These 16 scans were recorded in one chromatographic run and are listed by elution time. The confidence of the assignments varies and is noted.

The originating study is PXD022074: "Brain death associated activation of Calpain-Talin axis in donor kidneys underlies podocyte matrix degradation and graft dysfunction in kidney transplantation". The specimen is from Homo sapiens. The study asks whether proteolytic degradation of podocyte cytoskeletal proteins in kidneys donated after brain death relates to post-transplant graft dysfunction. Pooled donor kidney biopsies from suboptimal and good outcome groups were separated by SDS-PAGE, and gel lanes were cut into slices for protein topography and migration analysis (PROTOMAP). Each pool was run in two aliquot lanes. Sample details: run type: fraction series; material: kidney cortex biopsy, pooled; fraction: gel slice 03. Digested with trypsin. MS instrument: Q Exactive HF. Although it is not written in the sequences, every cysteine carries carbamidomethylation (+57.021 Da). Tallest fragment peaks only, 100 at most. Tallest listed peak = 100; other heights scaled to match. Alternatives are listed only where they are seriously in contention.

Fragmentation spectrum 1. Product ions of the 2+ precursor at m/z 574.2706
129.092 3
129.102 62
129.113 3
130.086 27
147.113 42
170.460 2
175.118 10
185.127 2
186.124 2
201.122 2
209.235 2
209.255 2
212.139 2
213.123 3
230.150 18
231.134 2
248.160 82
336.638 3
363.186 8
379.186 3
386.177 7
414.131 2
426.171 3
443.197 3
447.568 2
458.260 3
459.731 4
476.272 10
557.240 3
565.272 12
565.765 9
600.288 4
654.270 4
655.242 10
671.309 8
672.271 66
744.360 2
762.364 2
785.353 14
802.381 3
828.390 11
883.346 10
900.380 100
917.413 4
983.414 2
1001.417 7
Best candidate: NDRGNDLDTK [0.99]
Error: +0.1 ppm; Observed mass: 1146.527 Da
Peak labels:
y1 147.11
y2 248.16
y3 363.19
y4 476.27
y7 762.36
y8²⁺ 459.73
b3 386.18
b4 443.20
b5 557.24
b6 672.27
b6²⁺ 336.64
b7 785.35
b8 900.38
b9 1001.42
y1-H2O 129.10
y1-NH3 130.09
y2-H2O 230.15
y2-NH3 231.13
y4-H2O 458.26
y7-H2O 744.36
b4-NH3 426.17
b6-H2O 654.27
b6-NH3 655.24
b8-NH3 883.35
b9-H2O 983.41
parent-H2O²⁺ 565.27
parent-NH3²⁺ 565.77
imm. R 129.11

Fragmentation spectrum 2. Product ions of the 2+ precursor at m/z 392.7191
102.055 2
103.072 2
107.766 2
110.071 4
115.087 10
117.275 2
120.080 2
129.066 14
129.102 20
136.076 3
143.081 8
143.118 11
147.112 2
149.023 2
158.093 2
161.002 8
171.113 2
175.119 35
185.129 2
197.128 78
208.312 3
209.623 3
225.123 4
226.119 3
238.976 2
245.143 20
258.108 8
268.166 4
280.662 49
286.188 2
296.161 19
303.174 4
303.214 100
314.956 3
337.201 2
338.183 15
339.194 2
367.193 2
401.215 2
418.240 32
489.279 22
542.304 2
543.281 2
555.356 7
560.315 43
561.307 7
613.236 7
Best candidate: [-17.0265]-QIAADRK [0.75]
Observed mass: 783.424 Da
Peak labels:
y1 147.11
y2 303.21
y3 418.24
y4 489.28
y4²⁺ 245.14
y5 560.32
y5²⁺ 280.66
y6²⁺ 337.20
b2 225.12
b3 296.16
b4 367.19
y1-H2O 129.10
y2-NH3 286.19
y3-NH3 401.22
y5-H2O 542.30
y5-NH3 543.28
a2 197.13
a3 268.17
int(AA-CO) 115.09
int(AA) 143.08
int(IA) 185.13
int(AAD) 258.11

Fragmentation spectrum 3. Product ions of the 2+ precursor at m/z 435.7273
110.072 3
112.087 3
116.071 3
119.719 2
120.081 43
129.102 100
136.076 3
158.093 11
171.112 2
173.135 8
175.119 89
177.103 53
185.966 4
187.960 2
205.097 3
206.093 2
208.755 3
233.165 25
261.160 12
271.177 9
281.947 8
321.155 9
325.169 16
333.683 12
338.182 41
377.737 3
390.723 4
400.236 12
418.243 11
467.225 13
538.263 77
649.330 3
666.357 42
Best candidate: GFKAEYR [0.99]
Error: +0.6 ppm; Observed mass: 869.440 Da
Peak labels:
y1 175.12
y2 338.18
y3 467.23
y4 538.26
y5 666.36
y5²⁺ 333.68
b2 205.10
y1-NH3 158.09
y2-NH3 321.16
y5-NH3 649.33
y5-NH3²⁺ 325.17
a2 177.10
imm. R-NH3 112.09
imm. F 120.08
imm. Y 136.08

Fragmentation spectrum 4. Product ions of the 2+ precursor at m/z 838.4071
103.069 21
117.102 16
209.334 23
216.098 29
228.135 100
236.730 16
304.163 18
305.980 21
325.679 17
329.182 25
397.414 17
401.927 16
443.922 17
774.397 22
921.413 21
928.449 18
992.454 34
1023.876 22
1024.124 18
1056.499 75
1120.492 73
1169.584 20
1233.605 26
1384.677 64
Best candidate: VQSQLQAM[+15.9949]QENVER [0.90]
Error: +0.1 ppm; Observed mass: 1674.800 Da
Peak labels:
y2 304.16
y7 921.41
y8 992.45
y9 1120.49
y10 1233.61
b2 228.14
y8-CH4SO 928.45
int(SQL) 329.18

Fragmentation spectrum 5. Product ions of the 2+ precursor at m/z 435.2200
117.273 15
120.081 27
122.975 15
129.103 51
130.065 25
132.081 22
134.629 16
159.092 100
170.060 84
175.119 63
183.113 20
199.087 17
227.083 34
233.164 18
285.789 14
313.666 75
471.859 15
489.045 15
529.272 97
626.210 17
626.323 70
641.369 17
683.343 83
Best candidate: WGPPQER [0.90]
Error: +7.2 ppm; Observed mass: 868.425 Da
Peak labels:
y1 175.12
y4 529.27
y5 626.32
y5²⁺ 313.67
y6 683.34
imm. W 159.09

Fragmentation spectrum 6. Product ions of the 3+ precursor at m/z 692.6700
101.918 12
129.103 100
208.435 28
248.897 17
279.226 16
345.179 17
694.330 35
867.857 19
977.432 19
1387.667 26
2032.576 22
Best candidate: SKEGSSIPELAHSDAYQTR [0.60]
Observed mass: 2074.988 Da
Peak labels:
y8 977.43
y12 1387.67
y12²⁺ 694.33
b3 345.18

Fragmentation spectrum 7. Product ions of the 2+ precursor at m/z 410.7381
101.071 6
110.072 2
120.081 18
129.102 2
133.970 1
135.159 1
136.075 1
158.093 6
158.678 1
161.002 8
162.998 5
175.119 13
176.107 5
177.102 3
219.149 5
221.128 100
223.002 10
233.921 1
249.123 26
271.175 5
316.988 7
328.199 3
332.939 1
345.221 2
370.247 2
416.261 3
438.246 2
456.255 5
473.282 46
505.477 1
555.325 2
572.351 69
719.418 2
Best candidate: TFVGAGLR [0.99]
Error: +1.7 ppm; Observed mass: 819.462 Da
Peak labels:
y1 175.12
y3 345.22
y4 416.26
y5 473.28
y6 572.35
y7 719.42
b2 249.12
y1-NH3 158.09
y2-NH3 271.18
y3-NH3 328.20
y5-NH3 456.26
y6-NH3 555.33
a2 221.13
imm. F 120.08

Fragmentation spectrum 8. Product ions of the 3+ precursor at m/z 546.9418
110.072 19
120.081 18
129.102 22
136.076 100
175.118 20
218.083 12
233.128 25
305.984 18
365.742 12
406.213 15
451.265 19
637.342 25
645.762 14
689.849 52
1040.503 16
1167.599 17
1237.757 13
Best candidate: YPPNKECIWYIR [0.90]
Error: +0.7 ppm; Observed mass: 1637.804 Da
Peak labels:
y1 175.12
y3 451.27
y4 637.34
y8 1167.60
y10²⁺ 689.85
a2 233.13
imm. Y 136.08

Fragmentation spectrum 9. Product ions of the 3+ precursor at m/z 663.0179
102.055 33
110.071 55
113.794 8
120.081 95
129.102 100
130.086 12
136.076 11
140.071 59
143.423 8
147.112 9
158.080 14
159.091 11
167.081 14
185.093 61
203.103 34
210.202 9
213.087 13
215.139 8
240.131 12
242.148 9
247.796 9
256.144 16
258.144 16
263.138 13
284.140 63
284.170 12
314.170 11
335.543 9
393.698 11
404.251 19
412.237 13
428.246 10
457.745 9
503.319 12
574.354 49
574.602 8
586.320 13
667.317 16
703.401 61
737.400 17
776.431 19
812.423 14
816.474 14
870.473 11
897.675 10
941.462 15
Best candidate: ETPWKITDAELEAVKEK [0.90]
Error: +0.5 ppm; Observed mass: 1986.032 Da
Peak labels:
y1 147.11
y3 404.25
y4 503.32
y5 574.35
y6 703.40
y7 816.47
y13²⁺ 737.40
y15³⁺ 586.32
y1-H2O 129.10
y1-NH3 130.09
y2-H2O 258.14
y15-NH3²⁺ 870.47
b2-H2O 213.09
a1 102.06
a2 203.10
int(AEL) 314.17
int(EAVK) 428.25
imm. W 159.09

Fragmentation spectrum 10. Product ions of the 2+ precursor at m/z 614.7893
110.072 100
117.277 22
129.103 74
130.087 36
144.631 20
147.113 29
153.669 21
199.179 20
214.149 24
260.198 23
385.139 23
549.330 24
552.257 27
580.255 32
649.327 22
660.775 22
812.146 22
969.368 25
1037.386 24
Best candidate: [-17.0265]-QMSIHMEELK [0.90]
Error: +1.0 ppm; Observed mass: 1227.564 Da
Peak labels:
y1 147.11
y2 260.20
y5 649.33
b5 580.26
b8 969.37
y1-H2O 129.10
y1-NH3 130.09
imm. H 110.07

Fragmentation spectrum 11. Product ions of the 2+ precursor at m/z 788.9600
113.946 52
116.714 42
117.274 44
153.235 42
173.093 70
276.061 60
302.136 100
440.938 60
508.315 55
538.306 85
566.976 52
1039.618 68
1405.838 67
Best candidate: TAEVLANKIVPFFK [0.60]
Observed mass: 1575.905 Da
Peak labels:
y4 538.31
b2 173.09
b3 302.14
b10 1039.62

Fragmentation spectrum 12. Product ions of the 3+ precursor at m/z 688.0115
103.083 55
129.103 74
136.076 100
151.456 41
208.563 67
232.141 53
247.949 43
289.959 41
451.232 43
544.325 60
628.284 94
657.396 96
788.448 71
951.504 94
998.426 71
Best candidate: RCVPDPDTGLYMLQLAGR [0.90]
Error: -0.4 ppm; Observed mass: 2061.013 Da
Peak labels:
y2 232.14
y5 544.33
y6 657.40
y7 788.45
y8 951.50
b5 628.28
b9 998.43
imm. Y 136.08

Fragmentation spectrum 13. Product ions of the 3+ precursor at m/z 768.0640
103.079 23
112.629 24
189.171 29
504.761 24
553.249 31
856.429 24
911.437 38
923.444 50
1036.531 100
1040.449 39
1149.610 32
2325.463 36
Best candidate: TLLGSHGQELLIEGTSLVCM[+15.9949]K [0.90]
Error: -0.3 ppm; Observed mass: 2301.170 Da
Peak labels:
y4 553.25
y8 911.44
y9 1040.45
b9 923.44
b10 1036.53
b11 1149.61

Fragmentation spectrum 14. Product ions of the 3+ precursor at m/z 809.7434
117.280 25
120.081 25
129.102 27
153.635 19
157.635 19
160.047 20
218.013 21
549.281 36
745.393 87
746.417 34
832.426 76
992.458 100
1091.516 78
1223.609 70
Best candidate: KSAAFQIQSFDIVCSPVWTSR [0.90]
Error: +1.3 ppm; Observed mass: 2426.208 Da
Peak labels:
y4 549.28
y6 745.39
y7 832.43
y8 992.46
y9 1091.52
b7 746.42
b11 1223.61
imm. F 120.08

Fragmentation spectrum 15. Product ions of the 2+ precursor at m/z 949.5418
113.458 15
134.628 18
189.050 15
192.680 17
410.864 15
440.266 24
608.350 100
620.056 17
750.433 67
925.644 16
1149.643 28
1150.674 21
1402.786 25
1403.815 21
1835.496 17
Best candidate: LLDGPPGVDVTLLPAPPAR [0.90]
Error: +0.9 ppm; Observed mass: 1897.069 Da
Peak labels:
y4 440.27
y6 608.35
y11 1149.64
y14 1402.79
y15²⁺ 750.43

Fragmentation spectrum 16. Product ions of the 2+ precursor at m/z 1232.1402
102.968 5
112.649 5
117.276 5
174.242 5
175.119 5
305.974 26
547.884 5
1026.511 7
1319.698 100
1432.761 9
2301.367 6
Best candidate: LQAM[+15.9949]WGQSLLPPVSTSFTTGGLR [0.60]
Observed mass: 2462.266 Da
Peak labels:
y1 175.12
y10 1026.51
y13 1319.70
y14 1432.76